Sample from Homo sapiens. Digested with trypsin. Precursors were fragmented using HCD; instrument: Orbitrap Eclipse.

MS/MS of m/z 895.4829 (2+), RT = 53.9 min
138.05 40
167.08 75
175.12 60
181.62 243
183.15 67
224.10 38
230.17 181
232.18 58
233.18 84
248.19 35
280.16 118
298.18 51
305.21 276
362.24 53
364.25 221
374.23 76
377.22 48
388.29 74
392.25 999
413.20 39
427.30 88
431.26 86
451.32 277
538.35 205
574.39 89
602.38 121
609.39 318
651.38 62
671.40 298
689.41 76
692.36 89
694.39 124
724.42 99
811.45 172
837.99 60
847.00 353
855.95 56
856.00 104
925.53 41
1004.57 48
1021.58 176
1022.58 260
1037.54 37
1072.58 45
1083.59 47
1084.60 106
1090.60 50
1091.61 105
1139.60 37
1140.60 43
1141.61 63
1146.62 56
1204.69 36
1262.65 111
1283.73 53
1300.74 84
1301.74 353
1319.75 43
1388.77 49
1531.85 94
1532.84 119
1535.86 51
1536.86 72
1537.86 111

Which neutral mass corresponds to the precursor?
Neutral mass = 2 × (m/z − 1.00728) = 1788.951 Da.

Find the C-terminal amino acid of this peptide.
Residue: lysine (K).

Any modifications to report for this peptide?
Yes, the peptide is modified: a TMTpro tag on the N-terminus, phosphorylation on S4 and a TMTpro tag on K11.

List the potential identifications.
(+304.21)-SPIS(+79.97)PLSDASK(+304.21) (confidence 0.99)

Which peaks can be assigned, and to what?
internal PLS-H2O	280.16
internal PLS	298.18
tag ion	305.21
a1	364.25
b1	392.25
internal PLSD	413.20
y1	451.32
y2	538.35
a3	574.39
b3	602.38
y3	609.39
b4-H3PO4	671.40
y4	724.42
y5	811.45
y7	1021.58
b8-H3PO4	1083.59
y8-H3PO4	1090.60
y10-H3PO4	1300.74

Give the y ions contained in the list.
y1, y2, y3, y4, y5 and y7.

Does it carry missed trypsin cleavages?
None present.

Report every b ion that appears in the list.
b1 and b3.